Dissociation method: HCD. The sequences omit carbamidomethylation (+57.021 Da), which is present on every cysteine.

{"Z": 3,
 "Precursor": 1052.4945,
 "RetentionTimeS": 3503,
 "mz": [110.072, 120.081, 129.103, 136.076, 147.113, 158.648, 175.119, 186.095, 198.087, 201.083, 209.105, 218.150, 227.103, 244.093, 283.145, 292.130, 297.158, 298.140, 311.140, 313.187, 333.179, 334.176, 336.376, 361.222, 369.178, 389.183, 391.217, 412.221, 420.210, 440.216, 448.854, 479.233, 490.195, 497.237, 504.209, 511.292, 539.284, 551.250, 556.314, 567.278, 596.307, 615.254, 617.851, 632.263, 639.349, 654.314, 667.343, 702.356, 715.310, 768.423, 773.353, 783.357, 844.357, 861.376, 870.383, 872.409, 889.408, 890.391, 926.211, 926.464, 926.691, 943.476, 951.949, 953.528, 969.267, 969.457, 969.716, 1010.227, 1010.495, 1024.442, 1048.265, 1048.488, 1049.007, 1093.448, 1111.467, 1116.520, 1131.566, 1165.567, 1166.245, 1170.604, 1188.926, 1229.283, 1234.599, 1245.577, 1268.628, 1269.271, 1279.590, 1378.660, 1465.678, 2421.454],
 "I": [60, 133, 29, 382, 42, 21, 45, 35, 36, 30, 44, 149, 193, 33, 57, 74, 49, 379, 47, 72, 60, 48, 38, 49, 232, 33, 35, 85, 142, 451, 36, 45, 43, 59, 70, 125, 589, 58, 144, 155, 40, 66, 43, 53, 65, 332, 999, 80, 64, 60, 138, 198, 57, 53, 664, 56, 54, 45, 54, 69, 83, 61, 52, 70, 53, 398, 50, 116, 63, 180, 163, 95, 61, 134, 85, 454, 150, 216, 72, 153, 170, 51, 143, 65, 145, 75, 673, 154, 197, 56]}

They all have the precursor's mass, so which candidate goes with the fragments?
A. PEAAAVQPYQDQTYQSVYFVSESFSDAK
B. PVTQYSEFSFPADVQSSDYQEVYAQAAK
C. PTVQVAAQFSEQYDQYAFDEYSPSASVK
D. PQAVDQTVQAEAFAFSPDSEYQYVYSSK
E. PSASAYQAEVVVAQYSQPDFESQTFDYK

Candidate A: PEAAAVQPYQDQTYQSVYFVSESFSDAK. Matched b and y ions per candidate: 19 for A, 2 for B, 1 for C, 3 for D and 1 for E.

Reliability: 99%
Peaks accounted for: 120.081 = imm. F | 129.103 = y1-H2O | 136.076 = imm. Y | 147.113 = y1 | 218.150 = y2 | 227.103 = b2 | 244.093 = internal-QD | 283.145 = internal-YF-CO | 292.130 = internal-YQ | 298.140 = b3 | 311.140 = internal-YF | 313.187 = internal-AAAV | 333.179 = y3 | 334.176 = internal-FVS | 369.178 = b4 | 389.183 = internal-QPY | 412.221 = a5 | 420.210 = y4 | 440.216 = b5 | 497.237 = internal-SVYF | 504.209 = internal-PYQD | 511.292 = a6 | 539.284 = b6 | 567.278 = y5 | 639.349 = a7 | 654.314 = y6 | 667.343 = b7 | 783.357 = y7 | 870.383 = y8 | 969.457 = y9 | 1116.520 = y10 | 1279.590 = y11 | 1378.660 = y12 | 1465.678 = y13